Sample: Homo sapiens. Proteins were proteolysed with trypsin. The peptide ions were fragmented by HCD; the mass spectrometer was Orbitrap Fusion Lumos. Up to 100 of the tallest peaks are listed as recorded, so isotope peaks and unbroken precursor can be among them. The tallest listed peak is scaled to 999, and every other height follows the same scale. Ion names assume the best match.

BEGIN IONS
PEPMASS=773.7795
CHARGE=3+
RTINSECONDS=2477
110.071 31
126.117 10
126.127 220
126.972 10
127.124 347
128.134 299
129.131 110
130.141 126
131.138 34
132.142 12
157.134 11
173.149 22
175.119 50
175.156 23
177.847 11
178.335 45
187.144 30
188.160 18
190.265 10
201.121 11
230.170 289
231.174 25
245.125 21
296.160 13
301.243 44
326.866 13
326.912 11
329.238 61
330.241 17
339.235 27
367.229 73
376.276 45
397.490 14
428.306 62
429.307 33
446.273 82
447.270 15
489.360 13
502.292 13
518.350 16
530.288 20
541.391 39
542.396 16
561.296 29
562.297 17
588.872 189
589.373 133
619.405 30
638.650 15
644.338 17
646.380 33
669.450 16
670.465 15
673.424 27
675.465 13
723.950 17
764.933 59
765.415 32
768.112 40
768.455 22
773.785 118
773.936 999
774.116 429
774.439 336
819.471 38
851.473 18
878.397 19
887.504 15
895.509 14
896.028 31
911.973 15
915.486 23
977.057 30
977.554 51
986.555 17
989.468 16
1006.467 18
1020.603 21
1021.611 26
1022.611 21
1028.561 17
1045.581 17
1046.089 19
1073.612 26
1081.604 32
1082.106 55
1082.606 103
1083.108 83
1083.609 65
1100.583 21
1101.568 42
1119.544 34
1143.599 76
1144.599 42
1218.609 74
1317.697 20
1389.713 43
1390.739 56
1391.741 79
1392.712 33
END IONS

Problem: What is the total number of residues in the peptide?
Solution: 16 amino acid residues.

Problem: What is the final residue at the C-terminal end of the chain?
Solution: K, lysine.

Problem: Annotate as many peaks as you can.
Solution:
376.276 → y_1 +K(+229.16)
518.350 → y_3 +AA
619.405 → y_4 +T
819.471 → y_6 +AE
588.872 → y_7++ +K(+229.16)
646.380 → y_8++ +N(+0.98)
895.509 → y_14++
977.057 → y_15++ +Y
367.229 → b_1 +(+229.16)-H
530.288 → b_2 +Y
644.338 → b_4 +GG
915.486 → b_7 +LTG
1028.561 → b_8 +L
1143.599 → b_9 +N(+0.98)
339.235 → a_1
502.292 → a_2
768.112 → precursor-NH3+++
773.785 → precursor+++
110.071 → imm(H)
230.170 → whole tag
126.117 → reporter ion
126.127 → reporter ion
127.124 → reporter ion
128.134 → reporter ion
129.131 → reporter ion
130.141 → reporter ion
131.138 → reporter ion
231.174 → whole tag M+1
589.373 → y_7++ M+1
977.554 → y_15++ M+1
1144.599 → b_9 M+1

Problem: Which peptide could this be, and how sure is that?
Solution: (+229.16)-HYGGLTGLN(+0.98)K(+229.16)AETAAK(+229.16)
Est. probability: 99%

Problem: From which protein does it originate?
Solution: Phosphoglycerate mutase 2 (PGAM2, P15259), residues 91 to 106; number of other genes with the same peptide: 2.

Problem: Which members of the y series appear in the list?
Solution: y1, y3, y4, y6, y7, y8, y14 and y15.

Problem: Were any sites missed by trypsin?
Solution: 1, namely after K10.